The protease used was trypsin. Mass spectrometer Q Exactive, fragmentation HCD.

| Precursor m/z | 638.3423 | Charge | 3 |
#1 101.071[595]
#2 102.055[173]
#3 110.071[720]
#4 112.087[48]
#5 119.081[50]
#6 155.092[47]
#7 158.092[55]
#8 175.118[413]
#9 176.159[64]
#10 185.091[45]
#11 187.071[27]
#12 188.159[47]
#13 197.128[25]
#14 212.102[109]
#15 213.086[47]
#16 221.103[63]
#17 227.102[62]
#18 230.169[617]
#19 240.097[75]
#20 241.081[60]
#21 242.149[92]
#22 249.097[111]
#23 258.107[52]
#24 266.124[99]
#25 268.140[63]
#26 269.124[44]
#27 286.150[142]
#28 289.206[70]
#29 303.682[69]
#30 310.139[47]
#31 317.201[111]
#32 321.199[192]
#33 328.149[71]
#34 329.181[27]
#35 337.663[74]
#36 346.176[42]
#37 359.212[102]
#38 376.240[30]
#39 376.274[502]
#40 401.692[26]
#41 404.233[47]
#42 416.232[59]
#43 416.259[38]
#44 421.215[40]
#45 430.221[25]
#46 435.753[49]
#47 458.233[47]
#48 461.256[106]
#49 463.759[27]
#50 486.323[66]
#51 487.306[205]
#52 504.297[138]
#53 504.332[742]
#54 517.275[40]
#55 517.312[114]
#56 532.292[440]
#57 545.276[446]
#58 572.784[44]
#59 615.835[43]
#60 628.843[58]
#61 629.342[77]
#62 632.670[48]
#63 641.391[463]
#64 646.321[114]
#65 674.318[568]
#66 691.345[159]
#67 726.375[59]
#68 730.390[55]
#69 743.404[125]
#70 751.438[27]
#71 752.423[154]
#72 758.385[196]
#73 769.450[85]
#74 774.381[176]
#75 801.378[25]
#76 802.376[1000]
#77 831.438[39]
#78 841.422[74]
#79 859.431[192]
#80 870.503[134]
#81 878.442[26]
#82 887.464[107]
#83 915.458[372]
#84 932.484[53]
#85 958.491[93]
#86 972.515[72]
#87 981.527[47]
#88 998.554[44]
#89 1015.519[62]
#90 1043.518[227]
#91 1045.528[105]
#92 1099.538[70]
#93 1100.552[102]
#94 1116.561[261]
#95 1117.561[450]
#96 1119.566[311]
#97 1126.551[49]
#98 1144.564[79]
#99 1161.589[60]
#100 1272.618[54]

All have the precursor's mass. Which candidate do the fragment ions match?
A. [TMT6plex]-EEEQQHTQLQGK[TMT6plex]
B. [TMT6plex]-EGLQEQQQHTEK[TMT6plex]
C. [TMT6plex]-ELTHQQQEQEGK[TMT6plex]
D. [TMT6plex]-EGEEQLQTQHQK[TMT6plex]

D fits best. Matching b and y ions: 2 for A, 4 for B, 2 for C and 17 for D.

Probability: 99%
Fragment ions: immonium Q = 101.07 | immonium E = 102.06 | immonium H = 110.07 | GE internal = 187.07 | whole tag = 230.17 | EQ-H2O internal = 240.10 | QL internal = 242.15 | EQ internal = 258.11 | QH internal = 266.12 | y3++ = 321.20 | b1 = 359.21 | y1 = 376.27 | b2 = 416.23 | y5++ = 435.75 | y2-H2O = 486.32 | y2-NH3 = 487.31 | y2 = 504.33 | a3 = 517.28 | b3 = 545.28 | precursor-NH3+++ = 632.67 | y3 = 641.39 | a4 = 646.32 | b4 = 674.32 | y4-H2O = 751.44 | y4-NH3 = 752.42 | y4 = 769.45 | a5 = 774.38 | b5 = 802.38 | y5 = 870.50 | a6 = 887.46 | b6 = 915.46 | y6-NH3 = 981.53 | y6 = 998.55 | a7 = 1015.52 | b7 = 1043.52 | b8-H2O = 1126.55 | b8 = 1144.56 | b9 = 1272.62
Probably co-isolated: [TMT6plex]-SSGAPETLQR, charge 2, m/z 637.85; its peaks: y1 = 175.12 | b2 = 404.23 | y3 = 416.26 | b3 = 461.26 | b4 = 532.29 | b5 = 629.34 | y6 = 743.40 | b6 = 758.39 | b7 = 859.43 | y9 = 958.49 | b8 = 972.52